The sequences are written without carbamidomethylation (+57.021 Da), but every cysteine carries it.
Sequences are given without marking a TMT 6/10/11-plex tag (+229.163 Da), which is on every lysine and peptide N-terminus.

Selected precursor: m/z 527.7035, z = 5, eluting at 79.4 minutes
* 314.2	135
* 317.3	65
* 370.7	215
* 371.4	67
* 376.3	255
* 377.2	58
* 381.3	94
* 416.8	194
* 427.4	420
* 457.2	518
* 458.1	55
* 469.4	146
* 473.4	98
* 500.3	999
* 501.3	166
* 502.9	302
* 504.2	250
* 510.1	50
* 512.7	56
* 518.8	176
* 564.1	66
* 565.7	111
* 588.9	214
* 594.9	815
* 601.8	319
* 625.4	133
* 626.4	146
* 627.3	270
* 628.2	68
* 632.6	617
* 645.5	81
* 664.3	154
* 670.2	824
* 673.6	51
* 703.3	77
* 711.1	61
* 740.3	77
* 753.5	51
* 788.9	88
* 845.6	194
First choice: GLGAVILVHAEN[+0.9840]GDLIAQEQK
Estimated probability: 0.90
Elemental formula: C111[13C]8H198N28[15N]2O36 | Calculated mass: 2633.4794 Da | Matched intensity: 58% | Protein match: Dihydropyrimidinase-related protein 1 (Crmp1, P97427) | Protein positions: 190-210 | Observed mass: 2633.481 Da
Ion assignments:
* 314.2	135 [unassigned]
* 317.3	65 [y3^2]
* 370.7	215 [unassigned]
* 371.4	67 [unassigned]
* 376.3	255 [y1]
* 377.2	58 [y1 13C]
* 381.3	94 [y4^2]
* 416.8	194 [y5^2]
* 427.4	420 [b7^2]
* 457.2	518 [b3]
* 458.1	55 [b3 13C]
* 469.4	146 [unassigned]
* 473.4	98 [y6^2]
* 500.3	999 [unassigned]
* 501.3	166 [unassigned]
* 502.9	302 [unassigned]
* 504.2	250 [y2]
* 510.1	50 [unassigned]
* 512.7	56 [unassigned]
* 518.8	176 [unassigned]
* 564.1	66 [unassigned]
* 565.7	111 [unassigned]
* 588.9	214 [unassigned]
* 594.9	815 [y14^3]
* 601.8	319 [unassigned]
* 625.4	133 [unassigned]
* 626.4	146 [unassigned]
* 627.3	270 [b5]
* 628.2	68 [b5 13C]
* 632.6	617 [y15^3]
* 645.5	81 [b11^2]
* 664.3	154 [unassigned]
* 670.2	824 [y16^3]
* 673.6	51 [y10^2]
* 703.3	77 [unassigned]
* 711.1	61 [unassigned]
* 740.3	77 [b6]
* 753.5	51 [unassigned]
* 788.9	88 [b14^2]
* 845.6	194 [b15^2]

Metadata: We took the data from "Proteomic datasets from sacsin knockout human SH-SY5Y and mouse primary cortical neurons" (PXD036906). The analysed material came from Mus musculus. The digesting enzyme was trypsin. Fragmented by CID. Low-resolution MS/MS; allow 0.5 m/z on fragment masses.